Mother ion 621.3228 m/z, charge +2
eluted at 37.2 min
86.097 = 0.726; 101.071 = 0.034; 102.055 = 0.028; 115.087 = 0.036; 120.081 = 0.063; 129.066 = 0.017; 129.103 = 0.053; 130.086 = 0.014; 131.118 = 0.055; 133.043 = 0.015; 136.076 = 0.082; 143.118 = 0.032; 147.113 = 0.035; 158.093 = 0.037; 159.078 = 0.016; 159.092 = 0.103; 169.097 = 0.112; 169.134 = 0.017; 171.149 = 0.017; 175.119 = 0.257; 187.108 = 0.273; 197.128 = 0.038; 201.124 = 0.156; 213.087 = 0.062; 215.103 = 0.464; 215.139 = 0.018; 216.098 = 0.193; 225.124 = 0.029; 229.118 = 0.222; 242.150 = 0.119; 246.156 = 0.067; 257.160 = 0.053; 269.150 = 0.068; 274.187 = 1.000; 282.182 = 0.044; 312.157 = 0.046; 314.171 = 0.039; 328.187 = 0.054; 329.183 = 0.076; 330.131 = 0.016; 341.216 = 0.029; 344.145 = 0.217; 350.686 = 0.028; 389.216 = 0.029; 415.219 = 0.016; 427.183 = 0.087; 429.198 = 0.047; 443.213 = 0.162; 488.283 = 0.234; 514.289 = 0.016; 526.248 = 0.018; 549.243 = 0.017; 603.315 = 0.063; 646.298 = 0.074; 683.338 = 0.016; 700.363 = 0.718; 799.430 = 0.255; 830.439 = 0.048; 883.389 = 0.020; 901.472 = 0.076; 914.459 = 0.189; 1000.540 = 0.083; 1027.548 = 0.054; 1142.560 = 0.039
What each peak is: 175.119 y1; 274.187 y2; 389.216 y3; 488.283 y4; 603.315 y5; 700.363 y6; 350.686 y6++; 799.430 y7; 914.459 y8; 1027.548 y9; 1142.560 y10; 215.103 b2; 328.187 b3; 443.213 b4; 158.093 y1-NH3; 257.160 y2-NH3; 683.338 y6-NH3; 187.108 a2; 415.219 a4; 169.134 internal-VP-CO; 197.128 internal-VP; 201.124 internal-DI-CO; 213.087 internal-PD; 229.118 internal-DI; 312.157 internal-DVP; 314.171 internal-VDV; 330.131 internal-DVD; 344.145 internal-DID; 427.183 internal-DVPD; 429.198 internal-DVDV; 526.248 internal-PDVDV; 86.097 immonium L/I
What it could be:
#1 VDIDVPDVDVR: 0.99
Mods: none
Calculated monoisotopic mass: 1240.6299 Da
Mass error: +0.9 ppm
Bond coverage: 10 of 10
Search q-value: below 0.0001
From protein: AHNAK nucleoprotein (AHNAK, A0ABI8ARF9)
Protein's organism: Felis catus
Precursor neutral mass: 1240.631 Da
Stretches of unproven order: none

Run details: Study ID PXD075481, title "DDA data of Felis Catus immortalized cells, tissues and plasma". The material is from Felis catus. Recorded for this sample: material: brain tissue; health: healthy. Proteins were subjected to digestion with trypsin. The instrument in this experiment was Q Exactive HF; ions were fragmented by HCD.